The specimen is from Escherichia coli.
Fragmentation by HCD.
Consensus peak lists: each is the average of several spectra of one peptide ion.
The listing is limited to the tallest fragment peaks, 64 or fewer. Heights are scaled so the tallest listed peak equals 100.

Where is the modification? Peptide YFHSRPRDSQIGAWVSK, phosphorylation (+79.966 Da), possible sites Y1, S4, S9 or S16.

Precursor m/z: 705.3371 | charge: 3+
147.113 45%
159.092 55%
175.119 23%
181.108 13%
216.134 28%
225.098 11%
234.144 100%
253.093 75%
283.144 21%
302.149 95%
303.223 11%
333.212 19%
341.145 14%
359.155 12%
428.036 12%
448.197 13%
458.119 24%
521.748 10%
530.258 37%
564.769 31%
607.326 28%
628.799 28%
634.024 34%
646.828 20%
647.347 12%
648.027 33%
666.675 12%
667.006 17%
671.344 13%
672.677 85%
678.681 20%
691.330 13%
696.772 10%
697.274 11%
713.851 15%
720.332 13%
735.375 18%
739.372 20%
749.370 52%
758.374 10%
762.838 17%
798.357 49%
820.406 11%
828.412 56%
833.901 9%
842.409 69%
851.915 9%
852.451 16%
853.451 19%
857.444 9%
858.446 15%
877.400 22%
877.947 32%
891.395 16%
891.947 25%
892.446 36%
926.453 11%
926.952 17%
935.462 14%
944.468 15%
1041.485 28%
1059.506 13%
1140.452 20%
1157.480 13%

What is seen for b8++ at 530.258, b5+ at 691.330 and b8+ at 1059.506 fits S9 and does not fit S4. Checked against y2+ at 234.144, y3+ at 333.212 and b13++ at 798.357: S9 fits, no fit for S16. Supporting ion data: b8++ at 530.258, b5+ at 691.330 and b8+ at 1059.506. Fit: S9, not Y1. The modified site is S9, giving YFHSRPRDS[+79.9663]QIGAWVSK.

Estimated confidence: firm
Fragment annotation: 147.113 y1+ | 159.092 imm(W) | 216.134 y2-H2O+ | 225.098 int HS | 234.144 y2+ | 283.144 a2+ | 333.212 y3+ | 448.197 b3+ | 521.748 b8-NH3++ | 530.258 b8++ | 564.769 b9-H3PO4++ | 628.799 b10-H3PO4++ | 647.347 y6+ | 672.677 prec-H3PO4+++ | 691.330 b5+ | 713.851 b12-H3PO4++ | 749.370 b13-H3PO4++ | 762.838 b12++ | 798.357 b13++ | 833.901 y14++ | 842.409 b14-H3PO4++ | 853.451 y15-H3PO4++ | 891.395 b14++ | 891.947 b15-H3PO4++ | 892.446 b15-H3PO4++ M+1 | 935.462 b16-H3PO4++ | 1059.506 b8+